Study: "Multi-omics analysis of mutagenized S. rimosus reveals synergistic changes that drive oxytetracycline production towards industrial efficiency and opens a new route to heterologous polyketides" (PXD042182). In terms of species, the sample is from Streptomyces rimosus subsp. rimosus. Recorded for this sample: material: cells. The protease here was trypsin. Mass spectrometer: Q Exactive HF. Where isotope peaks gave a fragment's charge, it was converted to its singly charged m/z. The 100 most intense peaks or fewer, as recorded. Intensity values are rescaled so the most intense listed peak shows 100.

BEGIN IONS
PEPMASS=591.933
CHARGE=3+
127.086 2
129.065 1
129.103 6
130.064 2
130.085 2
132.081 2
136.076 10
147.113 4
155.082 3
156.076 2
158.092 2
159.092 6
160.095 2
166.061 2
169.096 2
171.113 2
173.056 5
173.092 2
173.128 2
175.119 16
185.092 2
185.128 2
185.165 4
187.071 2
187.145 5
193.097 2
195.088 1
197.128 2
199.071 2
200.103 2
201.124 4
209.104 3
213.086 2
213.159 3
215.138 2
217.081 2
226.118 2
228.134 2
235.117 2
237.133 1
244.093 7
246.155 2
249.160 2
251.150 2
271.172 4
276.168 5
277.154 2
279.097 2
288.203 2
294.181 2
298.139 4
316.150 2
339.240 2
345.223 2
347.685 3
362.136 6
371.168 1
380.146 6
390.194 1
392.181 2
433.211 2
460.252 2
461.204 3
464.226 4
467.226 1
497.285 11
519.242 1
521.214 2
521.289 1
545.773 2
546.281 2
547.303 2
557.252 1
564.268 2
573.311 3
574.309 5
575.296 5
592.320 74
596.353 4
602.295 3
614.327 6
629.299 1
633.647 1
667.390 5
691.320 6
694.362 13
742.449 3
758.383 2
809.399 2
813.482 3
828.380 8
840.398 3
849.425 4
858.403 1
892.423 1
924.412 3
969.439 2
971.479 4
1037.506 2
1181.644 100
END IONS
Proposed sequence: DGAMAAGYLDDPHDVAR (0.99)
Elemental formula: C74H112N22O27S
Calculated monoisotopic mass: 1772.7788 Da
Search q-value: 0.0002
Observed mass: 1772.777 Da
Residues the ladder does not order: D1-G2, M4-A6, G7-Y8, P12-H13
Fragment ions:
- 175.119: y1+
- 246.155: y2+
- 345.223: y3+
- 460.252: y4+
- 694.362: y6+
- 347.685: y6++
- 809.399: y7+
- 924.412: y8+
- 1037.506: y9+
- 629.299: y11++
- 173.056: b2+
- 244.093: b3+
- 158.092: y1-NH3+
- 691.320: y13-H2O++
- 136.076: imm(Y)